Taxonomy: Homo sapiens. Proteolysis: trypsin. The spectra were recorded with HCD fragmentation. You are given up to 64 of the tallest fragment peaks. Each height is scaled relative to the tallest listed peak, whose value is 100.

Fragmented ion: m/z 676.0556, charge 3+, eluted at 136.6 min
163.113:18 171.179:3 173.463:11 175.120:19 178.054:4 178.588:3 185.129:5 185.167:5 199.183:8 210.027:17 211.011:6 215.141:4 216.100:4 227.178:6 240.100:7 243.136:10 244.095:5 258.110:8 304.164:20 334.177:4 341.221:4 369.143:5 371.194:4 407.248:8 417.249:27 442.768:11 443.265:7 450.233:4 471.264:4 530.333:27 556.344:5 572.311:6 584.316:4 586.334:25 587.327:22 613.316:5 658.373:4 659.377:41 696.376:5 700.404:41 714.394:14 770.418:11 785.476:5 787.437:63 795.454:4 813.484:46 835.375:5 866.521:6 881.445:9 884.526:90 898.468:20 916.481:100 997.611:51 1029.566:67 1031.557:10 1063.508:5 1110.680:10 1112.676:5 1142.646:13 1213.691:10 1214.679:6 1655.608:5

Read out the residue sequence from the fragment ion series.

The precursor m/z of 676.0556 at charge 3+ translates to a neutral mass of 2025.145 Da.

y ladder (C-terminus first), start = water + proton (19.018):
y1 175.120: +156.102 = R
y2 304.164: +129.044 = E
y3 417.249: +113.085 = L/I
y4 530.333: +113.084 = L/I
y5 659.377: +129.044 = E
y6 787.437: +128.060 = Q
y7 916.481: +129.044 = E
y8 1029.566: +113.085 = L/I
y9 1142.646: +113.080 = L/I
y10 1213.691: +71.045 = A
Step from the last y ion to MH+: 812.46 = a stretch of undetermined residues

The b ladder begins at 1.007 (a proton) and is read from the N-terminus:
b ion 700.404: +699.397 = a stretch of undetermined residues
b ion 813.484: +113.080 = L/I
b ion 884.526: +71.042 = A
b ion 997.611: +113.085 = L/I

Reading, N- to C-terminus: [699.397 Da]LALLEQELLER (unresolved stretches are given as masses). L stands for leucine or isoleucine, which have the same mass.

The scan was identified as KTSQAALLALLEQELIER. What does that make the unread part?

KTSQAAL weighs 699.392, for the gap of 699.397.
The whole peptide comes to 2025.147 Da, against 2025.145 measured.

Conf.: 0.99
Fragment matches:
175.120  y1
185.129  AL internal
199.183  LL-CO internal
215.141  LE-CO internal
216.100  SQ internal
227.178  LL internal
240.100  EQ-H2O internal
243.136  LE internal
258.110  EQ internal
304.164  y2
371.194  LEQ internal
407.248  b8 2+
417.249  y3
442.768  b9 2+
450.233  y7-NH3 2+
530.333  y4
659.377  y5
700.404  b7
770.418  y6-NH3
787.437  y6
813.484  b8
866.521  b9-H2O
884.526  b9
898.468  y7-H2O
916.481  y7
997.611  b10
1029.566  y8
1142.646  y9
1213.691  y10